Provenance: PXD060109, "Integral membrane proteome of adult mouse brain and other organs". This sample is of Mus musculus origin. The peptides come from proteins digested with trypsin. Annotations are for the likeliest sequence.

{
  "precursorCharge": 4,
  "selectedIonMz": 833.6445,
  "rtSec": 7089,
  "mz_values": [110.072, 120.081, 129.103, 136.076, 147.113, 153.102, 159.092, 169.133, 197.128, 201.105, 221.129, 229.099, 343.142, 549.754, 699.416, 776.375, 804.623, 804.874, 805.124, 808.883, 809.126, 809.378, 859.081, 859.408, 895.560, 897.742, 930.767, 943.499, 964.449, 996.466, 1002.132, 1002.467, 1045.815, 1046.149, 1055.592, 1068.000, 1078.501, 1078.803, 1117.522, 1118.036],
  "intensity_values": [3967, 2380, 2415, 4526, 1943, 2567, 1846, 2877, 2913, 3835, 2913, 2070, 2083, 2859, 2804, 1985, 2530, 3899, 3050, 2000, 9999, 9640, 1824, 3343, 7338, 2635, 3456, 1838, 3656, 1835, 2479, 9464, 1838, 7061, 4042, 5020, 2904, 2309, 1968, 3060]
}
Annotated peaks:
- imm H, 110.07
- imm F, 120.08
- y1-H2O, 129.10
- y1, 147.11
- imm W, 159.09
- a2, 169.13
- b2, 197.13
- int PMN, 343.14
- b10^2, 549.75
- y21^3, 859.08
- y21^3+i, 859.41
- y25^3, 1002.13
- y26^3, 1045.82
- y17^2, 1068.00
- y18^2, 1117.52
Proposed peptide: VPMNTVDFGHVTEEWRDLQSAEKEEQEK, probability 0.60
Neutral mass: 3330.549 Da